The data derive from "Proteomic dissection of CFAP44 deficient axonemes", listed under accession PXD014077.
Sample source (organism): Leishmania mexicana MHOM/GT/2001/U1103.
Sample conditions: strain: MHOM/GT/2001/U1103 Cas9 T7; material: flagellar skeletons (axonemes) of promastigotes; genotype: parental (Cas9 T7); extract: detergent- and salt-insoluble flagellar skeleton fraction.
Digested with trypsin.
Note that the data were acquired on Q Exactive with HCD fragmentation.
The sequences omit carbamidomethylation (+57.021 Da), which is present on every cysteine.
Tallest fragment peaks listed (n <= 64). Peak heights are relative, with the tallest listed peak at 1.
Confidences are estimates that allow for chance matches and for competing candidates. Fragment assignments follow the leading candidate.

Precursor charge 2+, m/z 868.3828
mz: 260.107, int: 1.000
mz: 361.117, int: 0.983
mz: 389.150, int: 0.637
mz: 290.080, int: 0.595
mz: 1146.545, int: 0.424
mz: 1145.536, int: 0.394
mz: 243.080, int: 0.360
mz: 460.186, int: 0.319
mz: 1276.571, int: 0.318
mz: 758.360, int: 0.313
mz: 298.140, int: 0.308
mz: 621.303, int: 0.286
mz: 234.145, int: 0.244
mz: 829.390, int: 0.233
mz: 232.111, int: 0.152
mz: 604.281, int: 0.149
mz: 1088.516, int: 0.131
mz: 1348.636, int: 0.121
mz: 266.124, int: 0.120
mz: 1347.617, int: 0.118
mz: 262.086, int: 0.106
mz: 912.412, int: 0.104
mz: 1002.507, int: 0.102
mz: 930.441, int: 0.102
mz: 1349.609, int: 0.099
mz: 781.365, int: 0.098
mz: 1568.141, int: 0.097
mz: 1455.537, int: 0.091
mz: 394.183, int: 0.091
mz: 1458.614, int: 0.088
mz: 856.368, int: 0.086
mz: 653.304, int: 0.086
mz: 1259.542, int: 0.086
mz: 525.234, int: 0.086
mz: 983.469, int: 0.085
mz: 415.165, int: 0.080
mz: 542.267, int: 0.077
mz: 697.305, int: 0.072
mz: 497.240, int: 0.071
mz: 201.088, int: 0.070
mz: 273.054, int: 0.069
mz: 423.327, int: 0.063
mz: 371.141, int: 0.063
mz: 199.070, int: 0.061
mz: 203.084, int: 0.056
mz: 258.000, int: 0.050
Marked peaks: y2+ +SK 234.145; y5+ +QQM 621.303; y6+ +H 758.360; y7+ +A 829.390; y8+ +T 930.441; y10+ +SA 1088.516; y11+ +G 1145.536; y12+ +M 1276.571; y13+ +A 1347.617; b2+ +VC 260.107; b3+ +E 389.150; b4+ +A 460.186; y5-NH3+ 604.281; y9-H2O+ 983.469; y12-NH3+ 1259.542; b3-H2O+ 371.141; a2+ 232.111; int(EA) 201.088; int(AM) 203.084; int(CE-CO) 262.086; int(HQ) 266.124; int(CE) 290.080; int(CEA) 361.117; int(HQQ) 394.183; y11+ isotope 1146.545
Putative IDs:
* VCEAMGSATAHQQMSK, confident
Monoisotopic mass: 1734.7488 Da; Mass error: +1.3 ppm; Matched intensity: 76%; Bond coverage: 10 of 15; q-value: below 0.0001; Protein match: Guanine nucleotide-binding protein subunit beta-like protein (LMXM_07_1080, E9ALC7); Location: 476-491; Precursor neutral mass: 1734.751 Da